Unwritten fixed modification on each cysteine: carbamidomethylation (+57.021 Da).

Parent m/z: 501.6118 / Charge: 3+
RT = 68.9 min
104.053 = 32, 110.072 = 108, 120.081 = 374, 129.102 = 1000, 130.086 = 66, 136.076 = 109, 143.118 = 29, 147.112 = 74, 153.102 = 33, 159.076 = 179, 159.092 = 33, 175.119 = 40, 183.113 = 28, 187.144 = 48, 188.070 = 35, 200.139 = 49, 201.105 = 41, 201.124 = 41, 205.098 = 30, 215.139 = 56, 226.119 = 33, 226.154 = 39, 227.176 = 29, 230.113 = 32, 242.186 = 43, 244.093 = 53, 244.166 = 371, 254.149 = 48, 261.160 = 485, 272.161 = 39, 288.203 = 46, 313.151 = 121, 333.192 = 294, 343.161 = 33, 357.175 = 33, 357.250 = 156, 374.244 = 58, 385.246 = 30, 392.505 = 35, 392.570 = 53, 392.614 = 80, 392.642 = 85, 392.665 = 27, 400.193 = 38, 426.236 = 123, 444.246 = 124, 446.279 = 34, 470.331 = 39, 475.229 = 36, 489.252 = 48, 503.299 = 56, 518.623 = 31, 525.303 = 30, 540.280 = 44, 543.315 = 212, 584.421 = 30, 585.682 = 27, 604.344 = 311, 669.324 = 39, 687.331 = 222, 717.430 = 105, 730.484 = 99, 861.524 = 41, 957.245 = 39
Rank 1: SAATLNEVITGIKW
Probability correct: 0.99
Elemental formula: C68H111N17O21
Calculated mass: 1501.8140 Da
Explained intensity: 30%
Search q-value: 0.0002
Protein's organism: Schistosoma mansoni
Observed mass: 1501.814 Da
Annotated peaks:
159.076: b2
159.092: W immonium
205.098: y1
230.113: b3
254.149: internal ITG-H2O
272.161: internal ITG
313.151: b4-H2O
333.192: y2
343.161: internal NEV
357.175: internal LNE
385.246: internal ITGI
426.236: b5-H2O
444.246: b5
446.279: y3
503.299: y4
540.280: b6-H2O
604.344: y5
669.324: b7-H2O
687.331: b7
717.430: y6
Likely also present: DKTVVPMFLILPK, charge 3, m/z 500.97; its peaks: y1 147.112, y2 244.166, y3 357.250, y4 470.331, b5 543.315, y6 730.484, y7 861.524

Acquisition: The sample was obtained from Schistosoma mansoni. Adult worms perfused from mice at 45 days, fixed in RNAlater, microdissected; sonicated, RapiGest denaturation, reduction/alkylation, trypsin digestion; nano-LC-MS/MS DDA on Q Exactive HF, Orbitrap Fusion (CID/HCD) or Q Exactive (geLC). Conditions of this sample: material: esophageal fragment; time: adult, 45 days after mouse infection. Protease for the digest: trypsin.